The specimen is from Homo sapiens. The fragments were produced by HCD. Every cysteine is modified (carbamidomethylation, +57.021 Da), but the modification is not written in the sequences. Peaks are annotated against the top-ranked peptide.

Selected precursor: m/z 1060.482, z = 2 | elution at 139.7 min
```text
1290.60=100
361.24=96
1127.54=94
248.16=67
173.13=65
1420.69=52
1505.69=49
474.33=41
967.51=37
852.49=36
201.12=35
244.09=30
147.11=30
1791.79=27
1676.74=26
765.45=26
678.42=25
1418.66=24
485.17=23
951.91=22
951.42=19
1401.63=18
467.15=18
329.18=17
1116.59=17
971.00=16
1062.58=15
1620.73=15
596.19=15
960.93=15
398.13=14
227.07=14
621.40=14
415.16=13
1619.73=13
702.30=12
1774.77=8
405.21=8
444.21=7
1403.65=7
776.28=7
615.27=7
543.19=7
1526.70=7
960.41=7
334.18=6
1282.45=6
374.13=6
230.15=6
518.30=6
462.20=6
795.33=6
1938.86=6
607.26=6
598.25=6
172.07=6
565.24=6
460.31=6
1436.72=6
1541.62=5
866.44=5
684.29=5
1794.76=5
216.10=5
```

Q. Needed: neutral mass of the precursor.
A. 2118.949 Da, calculated as (m/z − 1.00728) × 2.

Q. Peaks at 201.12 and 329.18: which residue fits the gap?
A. The peaks are 128.06 apart, matching glutamine (Q) with residue mass 128.06.

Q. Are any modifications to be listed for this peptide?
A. No modification to report.

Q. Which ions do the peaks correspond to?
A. {"147.11": "y1", "248.16": "y2", "361.24": "y3", "474.33": "y4", "621.40": "y5", "678.42": "y6", "765.45": "y7", "852.49": "y8", "967.51": "y9", "1127.54": "y10", "1290.60": "y11", "1418.66": "y12", "1505.69": "y13", "1619.73": "y14", "1676.74": "y15", "1791.79": "y16", "201.12": "b2", "329.18": "b3", "444.21": "b4", "615.27": "b6", "702.30": "b7", "230.15": "y2-H2O", "1401.63": "y12-NH3", "1774.77": "y16-NH3", "951.42": "y17-H2O^2", "951.91": "y17-NH3^2", "598.25": "b6-NH3", "684.29": "b7-H2O", "173.13": "a2", "172.07": "internal GN", "216.10": "internal SQ", "244.09": "internal QD", "374.13": "internal DGNS", "405.21": "internal SGFI", "415.16": "internal QDGN", "1620.73": "y14 13C"}

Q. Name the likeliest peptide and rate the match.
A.
1. SIQDGNSQYCDSSGFILTK | confident

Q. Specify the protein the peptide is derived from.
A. NF-kappa-B-repressing factor (NKRF, O15226), residues 106 to 124.

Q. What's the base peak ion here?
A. The m/z 1290.60 peak is y11, meaning the last 11 residues (YCDSSGFILTK), charge 1+.

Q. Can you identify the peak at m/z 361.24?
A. mz=361.24; ion=y3; description=the last 3 residues (LTK), charge 1+